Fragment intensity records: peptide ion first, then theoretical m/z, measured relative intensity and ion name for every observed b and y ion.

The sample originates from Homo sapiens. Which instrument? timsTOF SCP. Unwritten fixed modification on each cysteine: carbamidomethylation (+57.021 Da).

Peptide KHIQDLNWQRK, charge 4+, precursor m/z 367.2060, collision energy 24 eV
303.214 56 y2
309.180 69 y4(2+)
311.669 100 b5(2+)
379.245 46 b3
422.743 55 y6(2+)
431.272 62 y3
480.257 94 y7(2+)
507.304 33 b4
617.352 42 y4
622.331 31 b5
731.395 87 y5
735.415 39 b6

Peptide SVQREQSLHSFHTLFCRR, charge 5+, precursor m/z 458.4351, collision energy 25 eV
315.166 66 b3
319.663 77 y4(2+)
331.220 28 y2
376.205 69 y5(2+)
426.729 100 y6(2+)
495.259 49 y7(2+)
568.793 89 y8(2+)
612.309 60 y9(2+)
638.319 27 y4
650.326 100 b11(2+)
680.838 33 y10(2+)
728.369 32 b6
815.401 22 b7

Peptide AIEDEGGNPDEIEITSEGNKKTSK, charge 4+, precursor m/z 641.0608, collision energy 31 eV
314.171 62 b3
335.193 26 y3
429.198 42 b4
446.248 36 y8(2+)
463.287 40 y4
489.764 39 y9(2+)
540.288 55 y10(2+)
591.382 14 y5
596.830 75 y11(2+)
615.262 36 b6
661.352 69 y12(2+)
672.284 16 b7
705.425 14 y6
717.894 88 y13(2+)
762.447 39 y7
782.415 82 y14(2+)
786.326 50 b8
839.928 38 y15(2+)
888.455 100 y16(2+)
891.489 50 y8
973.987 14 y18(2+)
978.521 16 y9
998.406 17 b10
1002.498 7 y19(2+)
1079.569 20 y10
1240.533 23 b12

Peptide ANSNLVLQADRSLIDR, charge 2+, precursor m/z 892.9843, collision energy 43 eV
290.146 68 y2
387.162 100 b4
500.246 68 b5
603.346 36 y5
911.495 35 b9

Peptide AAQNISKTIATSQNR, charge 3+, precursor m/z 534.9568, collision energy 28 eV
271.140 62 b3
289.162 76 y2
385.183 40 b4
395.214 73 y7(2+)
407.725 77 b8(2+)
417.220 48 y3
498.267 72 b5
504.252 83 y4
509.786 70 y9(2+)
553.302 100 y10(2+)
585.299 41 b6
605.300 79 y5
609.844 67 y11(2+)
657.854 39 b13(2+)
666.865 84 y12(2+)
676.337 93 y6
713.394 28 b7
730.894 10 y13(2+)
789.421 92 y7
814.442 12 b8
890.469 80 y8
1018.564 65 y9

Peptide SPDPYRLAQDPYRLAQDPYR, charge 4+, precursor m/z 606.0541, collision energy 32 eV
300.119 42 b3
338.182 32 y2
435.235 100 y3
509.775 41 y8(2+)
572.275 35 b10(2+)
591.307 49 y9(2+)
639.833 67 y10(2+)
761.376 51 y12(2+)

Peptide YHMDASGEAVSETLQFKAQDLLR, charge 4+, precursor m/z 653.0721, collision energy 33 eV
274.102 59 b4(2+)
288.203 66 y2
301.130 60 b2
353.137 15 b6(2+)
381.647 53 b7(2+)
401.287 50 y3
422.256 43 y7(2+)
432.170 82 b3
446.169 65 b8(2+)
481.687 44 b9(2+)
495.790 42 y8(2+)
516.314 31 y4
531.221 73 b10(2+)
547.197 51 b4
559.819 43 y9(2+)
616.362 37 y10(2+)
618.234 76 b5
644.373 72 y5
666.885 56 y11(2+)
705.266 25 b6
715.410 100 y6
731.407 31 y12(2+)
762.288 22 b7
774.923 58 y13(2+)
824.457 41 y14(2+)
843.505 36 y7
859.975 30 y15(2+)
891.330 69 b8
962.367 29 b9
990.573 21 y8
1061.436 18 b10
1118.632 27 y9
1332.763 18 y11

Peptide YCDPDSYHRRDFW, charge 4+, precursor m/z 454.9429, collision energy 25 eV
324.101 40 b2
352.166 55 y2
439.128 75 b3
458.730 58 y6(2+)
536.181 32 b4
540.262 47 y7(2+)
583.778 100 y8(2+)
623.294 14 y4
641.292 87 y9(2+)
651.208 21 b5
689.818 79 y10(2+)
747.331 33 y11(2+)